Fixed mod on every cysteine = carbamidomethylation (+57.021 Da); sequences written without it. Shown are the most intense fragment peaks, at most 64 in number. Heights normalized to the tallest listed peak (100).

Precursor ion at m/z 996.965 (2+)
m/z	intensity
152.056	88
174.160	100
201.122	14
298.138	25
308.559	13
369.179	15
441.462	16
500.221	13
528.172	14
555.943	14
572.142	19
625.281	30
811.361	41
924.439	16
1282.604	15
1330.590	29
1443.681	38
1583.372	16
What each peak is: y(5)+ (625.281), y(6)+ +W (811.361), y(7)+ +L (924.439), y(10)+ +DQY (1330.590), y(11)+ +L (1443.681), b(2)+ +VT (201.122), b(3)-H2O+ (298.138), b(4)-H2O+ (369.179)
Candidate: VTDAYLDQYLWYEADK
Estimated probability: 90%
Chemical formula: C93H129N19O30
Monoisotopic mass: 1991.9153 Da
Explained intensity: 40%
Bonds covered: 6 of 15
From protein: Pre-mRNA-splicing factor 8 homolog (prp-8, P34369)
Position in protein: 909-924
Observed mass: 1991.915 Da

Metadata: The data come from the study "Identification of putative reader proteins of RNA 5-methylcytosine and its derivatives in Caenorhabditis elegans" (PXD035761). Biological source: Caenorhabditis elegans. Recorded for this sample: material: whole worm lysate, RNA bait pulldown; time: gravid adult; medium: NGM plates with E. coli HB101. The sample was digested using trypsin. The data come from Q Exactive. Multiply charged fragments may be listed at their singly charged m/z, since the data were charge-deconvoluted.